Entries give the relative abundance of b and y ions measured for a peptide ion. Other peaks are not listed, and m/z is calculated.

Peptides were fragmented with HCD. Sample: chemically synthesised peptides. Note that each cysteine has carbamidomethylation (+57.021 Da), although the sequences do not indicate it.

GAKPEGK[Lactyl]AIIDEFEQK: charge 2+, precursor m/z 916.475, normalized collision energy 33
147.113;49.4 <y1>
257.161;45.9 <b3>
275.171;42.2 <y2>
354.214;9.4 <b4>
404.214;38.0 <y3>
483.256;13.6 <b5>
540.278;9.9 <b6>
551.282;35.8 <y4>
680.325;39.5 <y5>
740.394;19.5 <b7>
788.399;48.4 <y13²⁺>
795.352;59.3 <y6>
811.431;19.1 <b8>
852.446;25.7 <y14²⁺>
908.436;66.5 <y7>
924.515;23.4 <b9>
1021.520;30.8 <y8>
1037.599;28.9 <b10>
1092.557;77.9 <y9>
1152.626;9.8 <b11>
1281.668;18.4 <b12>
1292.673;15.6 <y10>
1349.695;52.8 <y11>
1478.737;16.9 <y12>
1557.780;24.1 <b14>
1575.790;100.0 <y13>

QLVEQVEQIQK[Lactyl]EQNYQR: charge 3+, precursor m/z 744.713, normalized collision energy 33
175.119;40.2 <y1>
242.150;26.4 <b2>
303.178;20.0 <y2>
341.218;19.2 <b3>
466.241;20.3 <y3>
470.261;14.8 <b4>
519.254;3.3 <y7²⁺>
580.284;31.1 <y4>
583.283;2.3 <y8²⁺>
598.320;29.8 <b5>
697.388;25.3 <b6>
698.378;9.8 <b11²⁺>
708.342;57.9 <y5>
826.430;17.2 <b7>
837.385;94.4 <y6>
954.489;24.6 <b8>
1037.501;100.0 <y7>
1067.573;8.5 <b9>
1165.560;75.5 <y8>
1195.632;4.7 <b10>
1278.644;21.0 <y9>
1406.702;6.3 <y10>
1535.745;4.1 <y11>

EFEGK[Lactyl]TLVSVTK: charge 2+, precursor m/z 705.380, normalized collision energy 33
147.113;16.7 <y1>
248.160;49.2 <y2>
277.118;27.6 <b2>
347.229;17.0 <y3>
406.161;2.6 <b3>
434.261;85.9 <y4>
474.292;3.3 <y8²⁺>
533.329;40.2 <y5>
640.858;1.3 <y11²⁺>
646.413;33.6 <y6>
663.298;1.4 <b5>
747.461;100.0 <y7>
947.577;17.2 <y8>
1004.599;67.0 <y9>
1133.641;40.4 <y10>
1280.710;1.0 <y11>

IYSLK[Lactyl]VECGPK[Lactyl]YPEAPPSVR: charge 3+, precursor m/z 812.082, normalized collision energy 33
175.119;27.9 <y1>
277.155;5.5 <b2>
278.166;3.9 <y5²⁺>
364.187;4.6 <b3>
426.732;16.0 <y8²⁺>
458.272;6.0 <y4>
555.325;29.9 <y5>
626.362;30.3 <y6>
677.387;5.5 <b5>
755.405;58.6 <y7>
852.457;100.0 <y8>
988.987;4.0 <b16²⁺>
1015.521;16.0 <y9>
1122.550;4.8 <b9>
1219.603;4.4 <b10>

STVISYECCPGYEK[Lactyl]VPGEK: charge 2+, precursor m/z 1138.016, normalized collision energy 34
147.113;44.1 <y1>
189.087;4.8 <b2>
276.155;19.7 <y2>
288.155;61.2 <b3>
401.239;31.1 <b4>
430.230;23.9 <y4>
488.271;100.0 <b5>
894.384;24.0 <y14²⁺>
971.932;10.2 <b16²⁺>
1942.856;10.4 <b16>

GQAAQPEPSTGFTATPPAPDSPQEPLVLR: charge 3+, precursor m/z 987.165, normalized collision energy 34
175.119;9.8 <y1>
186.087;8.8 <b2>
257.124;13.8 <b3>
288.203;5.6 <y2>
328.162;8.0 <b4>
387.271;2.3 <y3>
456.220;6.7 <b5>
476.285;3.6 <y8²⁺>
519.801;1.9 <y9²⁺>
553.273;1.0 <b6>
597.408;17.4 <y5>
625.841;12.4 <y11²⁺>
661.359;1.9 <y12²⁺>
682.315;3.9 <b7>
709.886;4.4 <y13²⁺>
726.451;3.9 <y6>
758.412;100.0 <y14²⁺>
854.509;3.1 <y7>
951.562;15.3 <y8>
967.448;1.6 <b10>
1024.469;1.6 <b11>
1038.594;30.4 <y9>
1153.621;4.2 <y10>
1171.538;1.7 <b12>
1250.674;35.4 <y11>
1272.585;1.3 <b13>
1321.711;9.0 <y12>
1343.623;1.2 <b14>
1418.764;22.6 <y13>
1444.670;4.7 <b15>
1515.817;28.0 <y14>
1616.864;2.1 <y15>

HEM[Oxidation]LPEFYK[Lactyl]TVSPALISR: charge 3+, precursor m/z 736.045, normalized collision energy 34
175.119;100.0 <y1>
267.109;7.0 <b2>
328.708;8.7 <y6²⁺>
375.235;7.7 <y3>
527.228;13.0 <b4>
532.231;7.5 <b8²⁺>
656.409;33.6 <y6>
743.441;46.2 <y7>
753.324;9.8 <b6>
842.509;26.7 <y8>
900.392;12.8 <b7>
943.557;38.4 <y9>
1063.455;12.9 <b8>
1143.673;13.8 <y10>
1263.571;7.4 <b9>

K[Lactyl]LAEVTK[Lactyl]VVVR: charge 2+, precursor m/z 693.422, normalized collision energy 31
175.119;30.7 <y1>
274.187;10.9 <y2>
307.181;0.2 <b5²⁺>
314.207;31.6 <b2>
373.256;10.3 <y3>
385.245;37.5 <b3>
387.248;1.4 <y6²⁺>
436.782;0.5 <y7²⁺>
472.324;4.5 <y4>
507.298;1.1 <b8²⁺>
514.287;8.2 <b4>
613.356;4.7 <b5>
672.440;8.5 <y5>
714.403;0.7 <b6>
773.488;34.2 <y6>
872.556;24.9 <y7>
914.519;1.0 <b7>
1001.599;32.3 <y8>
1072.636;100.0 <y9>
1185.720;13.1 <y10>